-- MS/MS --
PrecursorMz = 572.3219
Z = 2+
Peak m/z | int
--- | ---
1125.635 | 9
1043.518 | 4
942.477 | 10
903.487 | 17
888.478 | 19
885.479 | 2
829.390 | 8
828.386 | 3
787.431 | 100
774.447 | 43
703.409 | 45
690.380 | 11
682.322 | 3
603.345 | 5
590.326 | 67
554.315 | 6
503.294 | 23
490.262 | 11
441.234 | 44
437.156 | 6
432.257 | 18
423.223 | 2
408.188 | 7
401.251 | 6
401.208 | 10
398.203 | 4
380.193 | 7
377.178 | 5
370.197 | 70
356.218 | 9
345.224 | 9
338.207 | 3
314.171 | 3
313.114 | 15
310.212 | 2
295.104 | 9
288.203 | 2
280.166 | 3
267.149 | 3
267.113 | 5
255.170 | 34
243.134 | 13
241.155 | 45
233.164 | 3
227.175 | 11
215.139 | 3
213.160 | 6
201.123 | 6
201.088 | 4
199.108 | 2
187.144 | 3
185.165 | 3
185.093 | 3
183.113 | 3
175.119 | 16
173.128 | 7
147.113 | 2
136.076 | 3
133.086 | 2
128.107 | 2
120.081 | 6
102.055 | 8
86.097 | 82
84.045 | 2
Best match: [Formyl]-VLEALSASGLR [0.85]
Modified residues: formylation on the N-terminus; Precursor mass error: -0.3 ppm; Backbone bonds with an ion: 9 of 10; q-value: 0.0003
Identified fragments: imm(E-H2O) at 84.045 | imm(L/I) at 86.097 | imm(E) at 102.055 | internal LS-CO at 173.128 | y1 at 175.119 | internal LS-H2O at 183.113 | internal EA at 201.088 | internal LS at 201.123 | a2 at 213.160 | internal LE-CO at 215.139 | b2 at 241.155 | internal LE at 243.134 | y2 at 288.203 | internal LEA at 314.171 | y3 at 345.224 | b3 at 370.197 | b4-H2O at 423.223 | y4 at 432.257 | b4 at 441.234 | y5 at 503.294 | b5 at 554.315 | y6 at 590.326 | y7 at 703.409 | y8 at 774.447 | y9-H2O at 885.479 | y9 at 903.487

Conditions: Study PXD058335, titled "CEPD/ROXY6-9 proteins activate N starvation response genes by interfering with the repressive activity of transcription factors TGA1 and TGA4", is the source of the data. The sample comes from Arabidopsis thaliana. Proximity labeling (TurboID) was used to identify proteins near the glutaredoxin-like protein ROXY9/CEPD in Arabidopsis roots, to understand how CEPDs activate nitrogen starvation response genes through TGA1/TGA4 transcription factors. Roots from UBQ10:HA2-TurboID-ROXY9 lines (cepd quadruple mutant background) and a UBQ10:HA2-TurboID control line, grown under full-nutrition or full-to-low nitrogen transfer regimes, were biotin-labeled in 4 independent experiments. Conditions of this sample: strain: Col-0; material: root; treatment: biotin 150 µM, 1 h; extract: streptavidin pull-down of biotinylated proteins. Digestion was done with trypsin. Data were collected on Q Exactive HF. Charge deconvolution was applied to those fragments whose charge was readable.